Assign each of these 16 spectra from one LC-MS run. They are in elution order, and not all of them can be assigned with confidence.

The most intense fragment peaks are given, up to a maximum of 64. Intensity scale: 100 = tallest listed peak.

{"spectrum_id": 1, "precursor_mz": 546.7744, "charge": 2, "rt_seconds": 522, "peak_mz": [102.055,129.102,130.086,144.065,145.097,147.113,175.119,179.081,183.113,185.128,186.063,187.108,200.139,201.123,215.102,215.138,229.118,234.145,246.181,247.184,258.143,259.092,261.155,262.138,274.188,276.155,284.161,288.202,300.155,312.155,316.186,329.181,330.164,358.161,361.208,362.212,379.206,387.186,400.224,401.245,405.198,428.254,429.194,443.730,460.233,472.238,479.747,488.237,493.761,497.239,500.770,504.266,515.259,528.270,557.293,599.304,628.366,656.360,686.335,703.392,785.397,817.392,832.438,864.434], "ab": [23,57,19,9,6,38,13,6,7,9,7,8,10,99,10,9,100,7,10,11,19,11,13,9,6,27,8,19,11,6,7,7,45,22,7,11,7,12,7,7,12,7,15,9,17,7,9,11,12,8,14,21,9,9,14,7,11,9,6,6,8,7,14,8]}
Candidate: VDELTATSEK
Confidence: 55%
Lower-ranked matches: none of these (45%)
Observed mass: 1091.534 Da
Peak annotations:
147.11	y1
276.16	y2
497.24	y9++
215.10	b2
817.39	b8
129.10	y1-H2O
130.09	y1-NH3
258.14	y2-H2O
488.24	y9-H2O++
187.11	a2
102.06	imm(E)

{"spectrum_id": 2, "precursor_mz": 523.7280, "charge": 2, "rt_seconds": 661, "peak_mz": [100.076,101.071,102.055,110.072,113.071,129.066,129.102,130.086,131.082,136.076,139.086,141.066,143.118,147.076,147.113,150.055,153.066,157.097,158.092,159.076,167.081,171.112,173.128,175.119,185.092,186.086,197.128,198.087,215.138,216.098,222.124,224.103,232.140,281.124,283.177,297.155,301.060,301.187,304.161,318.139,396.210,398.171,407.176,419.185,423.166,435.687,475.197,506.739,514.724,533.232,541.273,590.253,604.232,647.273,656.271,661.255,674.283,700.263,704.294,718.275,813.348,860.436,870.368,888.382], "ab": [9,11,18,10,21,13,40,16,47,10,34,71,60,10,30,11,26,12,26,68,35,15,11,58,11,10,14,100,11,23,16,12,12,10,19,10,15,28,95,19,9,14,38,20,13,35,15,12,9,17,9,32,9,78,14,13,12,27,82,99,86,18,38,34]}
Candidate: unassigned
Observed mass: 1045.441 Da

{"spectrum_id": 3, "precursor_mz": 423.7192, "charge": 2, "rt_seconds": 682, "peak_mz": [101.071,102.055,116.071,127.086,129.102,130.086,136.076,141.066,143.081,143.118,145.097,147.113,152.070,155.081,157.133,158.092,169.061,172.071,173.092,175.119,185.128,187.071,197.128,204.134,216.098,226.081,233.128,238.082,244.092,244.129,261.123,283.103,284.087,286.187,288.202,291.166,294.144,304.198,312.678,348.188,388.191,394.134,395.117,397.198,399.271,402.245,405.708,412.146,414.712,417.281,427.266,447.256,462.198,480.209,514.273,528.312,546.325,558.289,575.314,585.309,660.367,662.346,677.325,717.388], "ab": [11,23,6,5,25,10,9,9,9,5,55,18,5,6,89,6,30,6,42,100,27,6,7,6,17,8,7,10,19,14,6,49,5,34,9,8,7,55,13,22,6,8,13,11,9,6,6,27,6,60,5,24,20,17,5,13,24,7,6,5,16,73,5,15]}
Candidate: unidentified
Observed mass: 845.424 Da
Seems to contain ions of: ALSQVGSGK (2+, m/z 423.74): y1 147.11, b2 185.13, y2 204.13, y3 291.17, y4 348.19, y5 447.26, y6 575.31, y7 662.35

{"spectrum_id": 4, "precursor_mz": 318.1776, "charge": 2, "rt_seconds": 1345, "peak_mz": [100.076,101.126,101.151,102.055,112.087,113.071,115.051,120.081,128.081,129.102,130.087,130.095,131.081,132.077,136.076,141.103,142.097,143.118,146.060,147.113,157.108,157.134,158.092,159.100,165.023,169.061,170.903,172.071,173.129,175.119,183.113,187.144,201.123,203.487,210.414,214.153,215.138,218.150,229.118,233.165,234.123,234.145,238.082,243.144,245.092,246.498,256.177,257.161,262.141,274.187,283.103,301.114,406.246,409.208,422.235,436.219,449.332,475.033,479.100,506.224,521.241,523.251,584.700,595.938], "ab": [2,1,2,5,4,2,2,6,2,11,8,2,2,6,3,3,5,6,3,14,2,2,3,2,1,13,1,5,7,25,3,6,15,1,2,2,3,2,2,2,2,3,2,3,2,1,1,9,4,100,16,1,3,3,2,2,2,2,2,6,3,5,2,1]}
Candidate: unknown
Observed mass: 634.341 Da

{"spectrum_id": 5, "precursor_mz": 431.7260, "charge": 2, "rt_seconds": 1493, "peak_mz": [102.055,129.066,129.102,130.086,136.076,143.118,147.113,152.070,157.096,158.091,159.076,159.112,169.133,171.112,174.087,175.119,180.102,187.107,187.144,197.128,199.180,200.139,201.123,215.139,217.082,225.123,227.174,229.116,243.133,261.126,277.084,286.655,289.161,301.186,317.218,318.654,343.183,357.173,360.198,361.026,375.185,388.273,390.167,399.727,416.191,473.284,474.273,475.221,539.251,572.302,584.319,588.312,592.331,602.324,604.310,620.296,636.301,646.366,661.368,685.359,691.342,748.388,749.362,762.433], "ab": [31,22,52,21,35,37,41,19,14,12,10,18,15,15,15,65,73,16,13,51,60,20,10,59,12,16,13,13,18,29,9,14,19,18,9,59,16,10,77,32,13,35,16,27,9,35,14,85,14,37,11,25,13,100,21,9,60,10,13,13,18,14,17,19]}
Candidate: LM[Oxidation]ELAGGR
Confidence: 95%
Lower-ranked matches: none
Modifications: oxidation on M2; Intensity explained: 31%; Cleavages seen: 6 of 7; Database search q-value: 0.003; Observed mass: 861.437 Da; Residues whose order the peaks leave open: none
Peak annotations:
175.12	y1
289.16	y3
360.20	y4
473.28	y5
602.32	y6
749.36	y7
375.19	y7++
261.13	b2
390.17	b3
158.09	y1-NH3
584.32	y6-H2O
685.36	y7-CH4SO
343.18	y7-CH4SO++
197.13	b2-CH4SO
399.73	p-CH4SO++
102.06	imm(E)

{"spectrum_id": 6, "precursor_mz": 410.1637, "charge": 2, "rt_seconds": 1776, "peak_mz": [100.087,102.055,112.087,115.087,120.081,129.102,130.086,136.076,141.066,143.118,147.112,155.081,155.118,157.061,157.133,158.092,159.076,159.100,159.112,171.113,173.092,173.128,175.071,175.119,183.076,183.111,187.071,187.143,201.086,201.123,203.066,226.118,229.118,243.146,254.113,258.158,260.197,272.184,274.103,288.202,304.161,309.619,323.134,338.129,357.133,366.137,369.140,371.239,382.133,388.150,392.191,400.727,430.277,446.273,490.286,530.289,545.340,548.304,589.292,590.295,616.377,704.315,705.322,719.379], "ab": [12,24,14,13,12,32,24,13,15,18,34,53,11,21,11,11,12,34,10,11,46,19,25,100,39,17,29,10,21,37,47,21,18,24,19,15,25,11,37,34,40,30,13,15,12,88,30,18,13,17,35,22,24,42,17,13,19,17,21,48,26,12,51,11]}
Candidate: unassigned
Observed mass: 818.313 Da

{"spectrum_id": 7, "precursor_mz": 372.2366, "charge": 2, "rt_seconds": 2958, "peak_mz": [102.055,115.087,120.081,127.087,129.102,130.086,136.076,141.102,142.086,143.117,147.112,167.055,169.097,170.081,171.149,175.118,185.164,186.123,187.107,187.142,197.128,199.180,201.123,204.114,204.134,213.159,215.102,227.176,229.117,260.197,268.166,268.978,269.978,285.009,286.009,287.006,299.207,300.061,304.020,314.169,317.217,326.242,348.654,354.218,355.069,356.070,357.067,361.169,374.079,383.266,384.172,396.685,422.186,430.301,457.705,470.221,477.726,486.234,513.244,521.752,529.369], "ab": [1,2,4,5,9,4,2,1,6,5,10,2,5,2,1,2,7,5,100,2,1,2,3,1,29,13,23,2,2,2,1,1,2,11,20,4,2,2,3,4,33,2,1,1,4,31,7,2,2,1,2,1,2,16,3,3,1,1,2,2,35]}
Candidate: DVVILGK
Confidence: 80%
Lower-ranked matches: none of these (20%)
Observed mass: 742.459 Da
Peak annotations:
147.11	y1
204.13	y2
317.22	y3
430.30	y4
529.37	y5
215.10	b2
314.17	b3
129.10	y1-H2O
130.09	y1-NH3
186.12	y2-H2O
299.21	y3-H2O
187.11	a2
185.16	internal VI-CO
199.18	internal IL-CO
213.16	internal VI
227.18	internal IL
326.24	internal VIL
383.27	internal VILG

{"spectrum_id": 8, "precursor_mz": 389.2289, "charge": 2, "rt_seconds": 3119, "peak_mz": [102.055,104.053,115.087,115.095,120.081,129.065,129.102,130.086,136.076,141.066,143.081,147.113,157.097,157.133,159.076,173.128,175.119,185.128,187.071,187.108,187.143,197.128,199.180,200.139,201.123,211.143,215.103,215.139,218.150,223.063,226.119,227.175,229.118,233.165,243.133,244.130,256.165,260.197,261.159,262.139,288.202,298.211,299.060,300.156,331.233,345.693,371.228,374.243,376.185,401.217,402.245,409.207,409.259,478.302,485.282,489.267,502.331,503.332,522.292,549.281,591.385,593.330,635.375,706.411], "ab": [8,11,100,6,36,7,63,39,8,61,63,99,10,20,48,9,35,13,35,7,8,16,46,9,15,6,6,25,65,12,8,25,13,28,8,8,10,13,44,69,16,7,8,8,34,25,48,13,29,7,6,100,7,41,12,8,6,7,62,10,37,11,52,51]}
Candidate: AALIFDK
Confidence: 95%
Lower-ranked matches: none
Modifications: none; Intensity explained: 57%; Cleavages seen: 6 of 6; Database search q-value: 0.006; Observed mass: 776.443 Da; Residues whose order the peaks leave open: none
Peak annotations:
147.11	y1
262.14	y2
409.21	y3
522.29	y4
635.38	y5
706.41	y6
143.08	b2
256.17	b3
129.10	y1-H2O
130.09	y1-NH3
244.13	y2-H2O
115.09	a2
157.13	internal AL-CO
185.13	internal AL
199.18	internal LI-CO
227.18	internal LI
233.17	internal IF-CO
261.16	internal IF
298.21	internal ALI
374.24	internal LIF
376.19	internal IFD
489.27	internal LIFD
120.08	imm(F)

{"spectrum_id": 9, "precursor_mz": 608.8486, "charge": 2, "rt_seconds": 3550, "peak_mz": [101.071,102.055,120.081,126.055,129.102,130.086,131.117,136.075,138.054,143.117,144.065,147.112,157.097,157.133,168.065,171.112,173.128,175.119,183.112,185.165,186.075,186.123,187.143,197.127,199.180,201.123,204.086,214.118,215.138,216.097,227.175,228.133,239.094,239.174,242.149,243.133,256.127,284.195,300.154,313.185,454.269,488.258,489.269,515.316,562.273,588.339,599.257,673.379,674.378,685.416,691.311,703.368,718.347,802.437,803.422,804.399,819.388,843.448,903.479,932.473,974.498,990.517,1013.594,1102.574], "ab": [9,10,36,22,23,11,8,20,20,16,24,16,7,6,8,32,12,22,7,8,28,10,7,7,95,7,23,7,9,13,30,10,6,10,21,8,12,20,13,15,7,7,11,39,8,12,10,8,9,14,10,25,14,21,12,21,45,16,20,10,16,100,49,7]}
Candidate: LISTVDNSIVR
Confidence: 95%
Lower-ranked matches: none
Modifications: none; Intensity explained: 28%; Cleavages seen: 6 of 10; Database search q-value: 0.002; Observed mass: 1215.683 Da; Residues whose order the peaks leave open: N7-V10
Peak annotations:
175.12	y1
588.34	y5
703.37	y6
802.44	y7
903.48	y8
990.52	y9
227.18	b2
199.18	a2

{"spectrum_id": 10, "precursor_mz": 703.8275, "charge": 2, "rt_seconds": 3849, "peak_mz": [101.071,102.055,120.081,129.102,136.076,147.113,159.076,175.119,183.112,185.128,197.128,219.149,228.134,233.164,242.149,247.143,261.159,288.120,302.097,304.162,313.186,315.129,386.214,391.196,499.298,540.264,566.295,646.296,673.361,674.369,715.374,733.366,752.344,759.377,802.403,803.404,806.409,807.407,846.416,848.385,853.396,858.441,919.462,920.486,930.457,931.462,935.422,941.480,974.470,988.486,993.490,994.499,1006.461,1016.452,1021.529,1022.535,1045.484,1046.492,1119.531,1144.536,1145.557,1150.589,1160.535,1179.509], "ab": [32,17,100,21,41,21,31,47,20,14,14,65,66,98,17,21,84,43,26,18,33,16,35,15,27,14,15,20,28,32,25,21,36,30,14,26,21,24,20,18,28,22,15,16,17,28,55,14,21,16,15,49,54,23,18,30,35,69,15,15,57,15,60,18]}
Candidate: LNYYTPDYETK
Confidence: 90%
Lower-ranked matches: none
Modifications: none; Intensity explained: 15%; Cleavages seen: 6 of 10; Observed mass: 1405.640 Da; Residues whose order the peaks leave open: L1-N2, P6-D7, Y8-T10
Peak annotations:
147.11	y1
540.26	y4
752.34	y6
853.40	y7
1016.45	y8
1179.51	y9
228.13	b2
391.20	b3
129.10	y1-H2O
102.06	imm(E)
136.08	imm(Y)
Probable co-eluting peptide: FLVDQEGNVVER (2+, m/z 702.86): y1 175.12, b2 261.16, y2 304.16, y6 673.36, y7 802.40, y8 930.46, y9 1045.48

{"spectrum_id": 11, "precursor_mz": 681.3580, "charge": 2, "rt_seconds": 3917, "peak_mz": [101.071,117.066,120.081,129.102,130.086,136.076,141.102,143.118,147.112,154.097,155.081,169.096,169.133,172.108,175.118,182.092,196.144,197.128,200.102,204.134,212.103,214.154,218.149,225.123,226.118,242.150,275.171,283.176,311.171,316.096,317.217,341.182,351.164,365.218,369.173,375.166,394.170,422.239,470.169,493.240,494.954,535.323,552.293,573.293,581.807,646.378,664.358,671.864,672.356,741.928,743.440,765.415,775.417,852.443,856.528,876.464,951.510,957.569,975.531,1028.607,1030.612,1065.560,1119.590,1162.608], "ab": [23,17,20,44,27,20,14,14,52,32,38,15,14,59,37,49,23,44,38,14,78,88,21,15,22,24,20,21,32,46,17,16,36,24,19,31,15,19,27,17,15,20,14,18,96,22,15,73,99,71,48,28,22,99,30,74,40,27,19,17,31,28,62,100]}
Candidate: QAPNVSTEGLFAK
Confidence: 99%
Lower-ranked matches: none
Modifications: none; Intensity explained: 42%; Cleavages seen: 9 of 12; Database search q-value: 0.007; Observed mass: 1360.701 Da; Residues whose order the peaks leave open: Q1-A2, T7-E8, G9-L10
Peak annotations:
147.11	y1
218.15	y2
365.22	y3
535.32	y5
765.42	y7
852.44	y8
951.51	y9
1065.56	y10
1162.61	y11
581.81	y11++
200.10	b2
129.10	y1-H2O
130.09	y1-NH3
573.29	y11-NH3++
182.09	b2-H2O
394.17	b4-NH3
493.24	b5-NH3
101.07	a1
172.11	a2
672.36	p-H2O++
311.17	internal PNV
120.08	imm(F)

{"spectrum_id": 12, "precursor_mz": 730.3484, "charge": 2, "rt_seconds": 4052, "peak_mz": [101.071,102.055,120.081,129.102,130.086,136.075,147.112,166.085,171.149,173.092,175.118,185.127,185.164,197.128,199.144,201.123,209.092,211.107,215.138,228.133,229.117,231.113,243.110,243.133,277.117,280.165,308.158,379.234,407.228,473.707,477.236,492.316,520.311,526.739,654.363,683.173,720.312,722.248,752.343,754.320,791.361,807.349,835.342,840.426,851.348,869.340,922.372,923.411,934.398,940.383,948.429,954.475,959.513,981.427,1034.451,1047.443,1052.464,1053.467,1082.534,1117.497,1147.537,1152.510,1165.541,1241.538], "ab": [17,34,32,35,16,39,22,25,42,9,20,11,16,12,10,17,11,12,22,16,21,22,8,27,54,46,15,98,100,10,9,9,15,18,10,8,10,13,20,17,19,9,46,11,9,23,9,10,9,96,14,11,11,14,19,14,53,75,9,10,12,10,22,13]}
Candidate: unidentified
Observed mass: 1458.682 Da

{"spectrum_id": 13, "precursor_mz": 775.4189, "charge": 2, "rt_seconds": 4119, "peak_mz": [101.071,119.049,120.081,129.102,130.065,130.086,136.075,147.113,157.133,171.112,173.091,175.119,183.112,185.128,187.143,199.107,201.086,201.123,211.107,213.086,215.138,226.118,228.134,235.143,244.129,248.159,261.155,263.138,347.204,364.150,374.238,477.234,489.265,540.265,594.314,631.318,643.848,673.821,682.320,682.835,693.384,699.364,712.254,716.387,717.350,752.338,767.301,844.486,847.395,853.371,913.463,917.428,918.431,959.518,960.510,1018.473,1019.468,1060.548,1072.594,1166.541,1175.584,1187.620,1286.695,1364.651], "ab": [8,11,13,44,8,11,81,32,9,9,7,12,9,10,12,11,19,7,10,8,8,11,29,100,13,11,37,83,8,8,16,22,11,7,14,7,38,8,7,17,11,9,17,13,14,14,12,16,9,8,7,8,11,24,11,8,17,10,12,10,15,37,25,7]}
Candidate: no confident match
Observed mass: 1548.823 Da

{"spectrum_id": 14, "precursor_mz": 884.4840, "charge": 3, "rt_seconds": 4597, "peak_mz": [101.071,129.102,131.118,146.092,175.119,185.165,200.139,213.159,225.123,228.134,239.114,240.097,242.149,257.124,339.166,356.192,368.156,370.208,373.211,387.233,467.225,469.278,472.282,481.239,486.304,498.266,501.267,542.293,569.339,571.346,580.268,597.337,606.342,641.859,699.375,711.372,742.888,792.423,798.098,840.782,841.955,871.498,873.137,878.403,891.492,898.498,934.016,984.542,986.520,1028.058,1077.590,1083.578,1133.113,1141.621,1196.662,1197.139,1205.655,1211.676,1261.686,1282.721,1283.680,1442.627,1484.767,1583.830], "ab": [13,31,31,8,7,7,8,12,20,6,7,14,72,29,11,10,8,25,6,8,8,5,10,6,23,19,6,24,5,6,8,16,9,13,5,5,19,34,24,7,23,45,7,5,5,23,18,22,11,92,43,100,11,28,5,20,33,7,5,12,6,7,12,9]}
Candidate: none found
Observed mass: 2650.430 Da

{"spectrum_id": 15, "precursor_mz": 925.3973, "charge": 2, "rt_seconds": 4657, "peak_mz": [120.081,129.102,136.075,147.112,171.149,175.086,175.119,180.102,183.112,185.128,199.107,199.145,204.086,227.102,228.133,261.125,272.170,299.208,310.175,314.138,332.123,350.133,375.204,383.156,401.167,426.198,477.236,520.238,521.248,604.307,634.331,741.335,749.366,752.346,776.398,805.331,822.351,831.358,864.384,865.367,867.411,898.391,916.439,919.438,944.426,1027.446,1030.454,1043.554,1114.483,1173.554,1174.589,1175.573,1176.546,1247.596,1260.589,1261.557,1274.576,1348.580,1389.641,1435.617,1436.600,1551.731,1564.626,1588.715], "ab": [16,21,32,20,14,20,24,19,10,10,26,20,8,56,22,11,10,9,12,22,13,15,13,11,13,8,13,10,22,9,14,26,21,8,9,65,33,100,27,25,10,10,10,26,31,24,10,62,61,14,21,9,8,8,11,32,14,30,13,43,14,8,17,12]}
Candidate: GMPESSFSYDDISMQR
Confidence: 90%
Lower-ranked matches: none
Modifications: none; Intensity explained: 43%; Cleavages seen: 11 of 15; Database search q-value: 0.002; Observed mass: 1848.780 Da; Residues whose order the peaks leave open: G1-M2, P3-E4, S13-Q15
Peak annotations:
175.12	y1
521.25	y4
634.33	y5
749.37	y6
864.38	y7
1027.45	y8
1114.48	y9
1261.56	y10
1348.58	y11
1435.62	y12
831.36	y14++
822.35	y14-H2O++
199.11	internal PE-CO
227.10	internal PE
401.17	internal PESS
120.08	imm(F)
136.08	imm(Y)

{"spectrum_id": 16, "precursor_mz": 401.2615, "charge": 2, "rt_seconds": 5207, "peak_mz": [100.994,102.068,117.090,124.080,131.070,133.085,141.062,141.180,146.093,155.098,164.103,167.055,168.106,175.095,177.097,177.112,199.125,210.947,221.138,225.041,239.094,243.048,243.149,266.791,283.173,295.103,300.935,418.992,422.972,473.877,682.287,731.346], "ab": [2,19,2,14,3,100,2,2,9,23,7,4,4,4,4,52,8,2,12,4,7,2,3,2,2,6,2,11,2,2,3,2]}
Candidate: no reliable match
Observed mass: 800.508 Da

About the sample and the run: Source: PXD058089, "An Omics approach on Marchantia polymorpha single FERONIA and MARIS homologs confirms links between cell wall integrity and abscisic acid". Derived from Marchantia polymorpha. The sample: run type: fraction series; material: thallus with rhizoids; pooled conditions: Tak-1, Tak-2, Mpfer-1, Mpmri-1; extract: strong cation exchange fractionation; fraction: SCX fraction 5. enzyme=trypsin. Mass spectrometer: Q Exactive Plus. Fragmentation method: HCD.